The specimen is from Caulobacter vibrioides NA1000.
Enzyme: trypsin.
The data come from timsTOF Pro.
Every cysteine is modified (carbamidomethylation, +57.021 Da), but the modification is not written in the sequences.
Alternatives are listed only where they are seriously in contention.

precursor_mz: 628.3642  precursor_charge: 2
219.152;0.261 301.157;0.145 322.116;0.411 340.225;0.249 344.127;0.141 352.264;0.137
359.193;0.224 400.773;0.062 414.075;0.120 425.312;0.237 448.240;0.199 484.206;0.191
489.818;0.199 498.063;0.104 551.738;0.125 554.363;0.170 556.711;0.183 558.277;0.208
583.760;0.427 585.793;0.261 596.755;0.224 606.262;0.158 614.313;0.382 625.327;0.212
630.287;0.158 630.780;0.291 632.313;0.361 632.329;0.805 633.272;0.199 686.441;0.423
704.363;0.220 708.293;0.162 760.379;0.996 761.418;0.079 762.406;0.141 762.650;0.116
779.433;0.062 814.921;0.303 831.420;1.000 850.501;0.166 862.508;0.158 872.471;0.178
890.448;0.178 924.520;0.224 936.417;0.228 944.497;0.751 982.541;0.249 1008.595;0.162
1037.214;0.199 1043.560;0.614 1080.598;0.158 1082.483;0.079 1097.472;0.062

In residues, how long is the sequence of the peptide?
The peptide has 13 residues.

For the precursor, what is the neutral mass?
The expression (m/z − 1.00728) × 2 evaluates to 1254.714 Da.

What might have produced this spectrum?
VLVLAGAPSAETK
Posterior probability: 0.99

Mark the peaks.
y3-H2O 359.193, b4 425.312, y4 448.240, y6-H2O 614.313, y6 632.329, y8 760.379, y9 831.420, y10 944.497, y11 1043.560

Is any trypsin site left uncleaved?
Missed sites: 0.